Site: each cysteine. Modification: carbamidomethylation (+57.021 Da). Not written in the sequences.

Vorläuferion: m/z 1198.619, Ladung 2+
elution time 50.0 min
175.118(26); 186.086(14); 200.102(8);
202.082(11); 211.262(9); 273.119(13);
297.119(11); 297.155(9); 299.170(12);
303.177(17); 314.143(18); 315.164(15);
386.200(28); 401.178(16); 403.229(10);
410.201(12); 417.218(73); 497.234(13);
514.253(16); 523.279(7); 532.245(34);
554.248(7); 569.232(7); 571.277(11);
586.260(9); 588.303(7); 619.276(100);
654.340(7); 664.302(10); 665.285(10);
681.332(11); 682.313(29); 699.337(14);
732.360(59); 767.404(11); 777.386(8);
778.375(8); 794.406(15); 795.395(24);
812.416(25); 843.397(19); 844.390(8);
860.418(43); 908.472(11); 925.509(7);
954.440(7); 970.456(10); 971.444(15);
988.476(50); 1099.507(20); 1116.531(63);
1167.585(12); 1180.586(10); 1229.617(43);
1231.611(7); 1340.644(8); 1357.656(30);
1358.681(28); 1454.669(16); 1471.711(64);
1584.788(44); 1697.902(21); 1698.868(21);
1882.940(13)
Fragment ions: 175.118 (y1), 186.086 (internal NA), 200.102 (internal AQ), 202.082 (internal SN), 273.119 (internal SNA), 297.155 (b3-H2O), 299.170 (internal GQL), 303.177 (y2), 314.143 (internal NAQ), 315.164 (b3), 386.200 (b4), 401.178 (internal SNAQ), 417.218 (y3), 497.234 (b5-NH3), 514.253 (b5), 532.245 (y4), 554.248 (b6-NH3), 571.277 (b6), 619.276 (y5), 681.332 (b7-H2O), 682.313 (b7-NH3), 699.337 (b7), 732.360 (y6), 794.406 (b8-H2O), 795.395 (b8-NH3), 812.416 (b8), 843.397 (y7-NH3), 860.418 (y7), 908.472 (b9-NH3), 925.509 (b9), 970.456 (y8-H2O), 971.444 (y8-NH3), 988.476 (y8), 1099.507 (y9-NH3), 1116.531 (y9), 1167.585 (b11), 1229.617 (y10), 1340.644 (y11-NH3), 1357.656 (y11), 1454.669 (y12-NH3), 1471.711 (y12), 1584.788 (y13), 1697.902 (y14), 1882.940 (y16)
ID: ISNAQGQLLNQLQQQLSDNQR 99%
PTMs: none
Formula: C98H166N34O36
Monoisotopic mass: 2395.2204 Da
Neutral mass: 2395.223 Da
Residues the ladder does not order: I1-N3

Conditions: The peptides result from digestion with trypsin. Data were collected on Q Exactive HF-X.